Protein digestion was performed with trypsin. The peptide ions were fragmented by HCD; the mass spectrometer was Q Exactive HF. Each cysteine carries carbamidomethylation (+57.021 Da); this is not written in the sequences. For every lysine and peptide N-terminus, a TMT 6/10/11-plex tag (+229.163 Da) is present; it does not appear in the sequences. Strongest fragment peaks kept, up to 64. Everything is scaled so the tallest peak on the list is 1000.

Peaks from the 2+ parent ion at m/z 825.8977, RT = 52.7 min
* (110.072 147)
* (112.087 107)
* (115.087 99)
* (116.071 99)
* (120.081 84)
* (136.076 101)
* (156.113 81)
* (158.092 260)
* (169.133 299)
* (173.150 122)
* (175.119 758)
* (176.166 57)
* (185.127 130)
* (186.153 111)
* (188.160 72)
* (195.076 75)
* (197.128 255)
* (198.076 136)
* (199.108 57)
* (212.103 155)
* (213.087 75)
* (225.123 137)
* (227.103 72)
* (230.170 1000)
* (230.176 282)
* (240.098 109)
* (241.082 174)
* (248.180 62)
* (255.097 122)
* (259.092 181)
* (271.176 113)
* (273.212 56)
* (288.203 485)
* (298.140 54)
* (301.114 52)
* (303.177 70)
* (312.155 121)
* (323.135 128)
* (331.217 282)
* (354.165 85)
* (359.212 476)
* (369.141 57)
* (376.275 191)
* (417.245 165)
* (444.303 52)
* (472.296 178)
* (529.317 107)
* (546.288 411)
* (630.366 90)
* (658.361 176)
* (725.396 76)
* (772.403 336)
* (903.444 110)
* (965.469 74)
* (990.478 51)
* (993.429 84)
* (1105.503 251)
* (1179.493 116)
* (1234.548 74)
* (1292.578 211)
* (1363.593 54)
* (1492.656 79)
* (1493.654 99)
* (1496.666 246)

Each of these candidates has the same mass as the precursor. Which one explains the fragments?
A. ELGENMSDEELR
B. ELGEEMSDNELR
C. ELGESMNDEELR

ELGENMSDEELR, listed as A.

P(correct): 0.99
Interpreted peaks: immonium R-NH3 112.087 | y1-NH3 158.092 | y1 175.119 | tag ion 230.170 | int(EE-H2O) 241.082 | int(EE) 259.092 | y2-NH3 271.176 | y2 288.203 | int(GEN) 301.114 | a1 331.217 | b1 359.212 | y3 417.245 | a2 444.303 | b2 472.296 | b3 529.317 | y4 546.288 | a4 630.366 | b4 658.361 | b5 772.403 | b6 903.444 | b7 990.478 | y8 993.429 | b8 1105.503 | y10 1179.493 | b9 1234.548 | y11 1292.578 | b10 1363.593